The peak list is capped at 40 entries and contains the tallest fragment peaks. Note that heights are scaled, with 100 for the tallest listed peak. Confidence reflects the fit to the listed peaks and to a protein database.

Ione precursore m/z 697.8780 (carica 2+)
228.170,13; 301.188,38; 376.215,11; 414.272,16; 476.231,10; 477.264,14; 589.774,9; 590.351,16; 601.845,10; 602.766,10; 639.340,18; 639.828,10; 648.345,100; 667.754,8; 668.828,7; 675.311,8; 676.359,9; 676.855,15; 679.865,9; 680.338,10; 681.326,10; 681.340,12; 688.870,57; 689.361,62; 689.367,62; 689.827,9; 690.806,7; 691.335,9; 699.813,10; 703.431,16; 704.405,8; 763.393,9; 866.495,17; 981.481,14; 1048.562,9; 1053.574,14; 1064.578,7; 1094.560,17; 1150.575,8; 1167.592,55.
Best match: VKDGEYLITGTAK (confidence 0.90)
Modifications: none
Monoisotopic mass: 1393.7453 Da
Precursor error: -2.8 ppm
Precursor neutral mass: 1393.741 Da
Residues whose order the peaks leave open: D3-E5, G10-K13
Fragment assignments:
m/z 376.215: y4
m/z 477.264: y5 +T
m/z 590.351: y6 +I
m/z 703.431: y7 +L
m/z 866.495: y8 +Y
m/z 1167.592: y11 +DGE
m/z 648.345: y12(2+) +K
m/z 228.170: b2 +VK
m/z 301.188: y3-H2O
m/z 1150.575: y11-NH3
m/z 639.340: y12-H2O(2+)
m/z 639.828: y12-NH3(2+)
m/z 688.870: precursor-H2O(2+)
m/z 689.367: precursor-NH3(2+)

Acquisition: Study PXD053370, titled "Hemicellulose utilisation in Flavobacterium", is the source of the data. Sampled organism(s): Flavobacterium sp. F52. Experimental condition: strain: DSM2064 (UW101); material: whole cells; medium: minimal A medium with xyloglucan. Cleaved with trypsin. The instrument was Orbitrap Fusion.